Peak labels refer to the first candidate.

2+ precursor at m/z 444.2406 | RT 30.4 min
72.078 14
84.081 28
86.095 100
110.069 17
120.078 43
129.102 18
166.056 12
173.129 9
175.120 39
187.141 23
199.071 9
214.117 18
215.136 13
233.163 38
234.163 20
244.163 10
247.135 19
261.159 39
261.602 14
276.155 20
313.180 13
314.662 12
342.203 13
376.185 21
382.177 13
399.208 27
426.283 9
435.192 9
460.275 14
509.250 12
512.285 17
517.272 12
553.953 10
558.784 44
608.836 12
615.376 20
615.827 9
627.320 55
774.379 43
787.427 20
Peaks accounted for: {"175.120": "y(1)", "399.208": "y(3)", "627.320": "y(5)", "261.159": "b(2)", "376.185": "b(3)", "233.163": "a(2)", "86.095": "imm. L/I", "110.069": "imm. H", "120.078": "imm. F"}
Candidates, best first: {"IFDISHR": "probable, 95%"}
Modified residues: none
Elemental formula: C40H62N12O11
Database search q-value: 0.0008
Precursor neutral mass: 886.467 Da

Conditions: Species: Morus alba. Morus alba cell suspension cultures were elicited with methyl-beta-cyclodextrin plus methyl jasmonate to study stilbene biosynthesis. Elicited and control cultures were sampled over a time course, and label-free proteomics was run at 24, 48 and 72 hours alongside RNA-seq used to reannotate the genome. Conditions of this sample: material: suspension culture cells; extract: total protein, phenol extraction, tryptic digest. Proteolysis was carried out with trypsin. Data were collected with CID fragmentation on 6550 iFunnel Q-TOF LC/MS.